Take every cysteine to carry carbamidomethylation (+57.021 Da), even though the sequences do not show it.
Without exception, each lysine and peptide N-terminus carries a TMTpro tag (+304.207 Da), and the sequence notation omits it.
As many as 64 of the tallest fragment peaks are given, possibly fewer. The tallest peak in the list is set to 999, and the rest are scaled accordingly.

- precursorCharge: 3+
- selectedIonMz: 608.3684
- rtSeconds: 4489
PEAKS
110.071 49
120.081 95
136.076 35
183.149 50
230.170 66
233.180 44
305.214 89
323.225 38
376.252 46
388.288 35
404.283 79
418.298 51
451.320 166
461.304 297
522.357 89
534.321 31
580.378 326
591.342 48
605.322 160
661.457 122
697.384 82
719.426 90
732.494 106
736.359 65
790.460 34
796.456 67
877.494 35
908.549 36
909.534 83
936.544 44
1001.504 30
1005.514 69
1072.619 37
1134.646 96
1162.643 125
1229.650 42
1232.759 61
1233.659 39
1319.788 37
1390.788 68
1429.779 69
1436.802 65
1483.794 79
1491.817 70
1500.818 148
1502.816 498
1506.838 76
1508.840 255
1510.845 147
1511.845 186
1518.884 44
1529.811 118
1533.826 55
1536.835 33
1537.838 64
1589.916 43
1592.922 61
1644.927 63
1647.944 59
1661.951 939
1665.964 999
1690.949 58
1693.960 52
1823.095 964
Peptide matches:
1. AQSPLLPEPLK and a sodium ion in place of a proton (+21.982 Da), position not fixed by the fragments	low, 40%
Peak annotations: [(451.320, "y1"), (661.457, "y3"), (909.534, "y5"), (1232.759, "y8"), (1319.788, "y9"), (376.252, "b1"), (591.342, "b3"), (1162.643, "b8"), (1134.646, "a8"), (1823.095, "p"), (305.214, "intact tag")]

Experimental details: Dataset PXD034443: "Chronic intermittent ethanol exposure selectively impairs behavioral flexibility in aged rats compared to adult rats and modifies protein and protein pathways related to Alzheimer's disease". Sampled organism(s): Rattus norvegicus. Recorded for this sample: material: hippocampus; time: aged (70 weeks old at start); tmt mix: ethanol gavage and water gavage rats; fraction: 9. Enzyme used for proteolysis: trypsin. The data come from Q Exactive HF.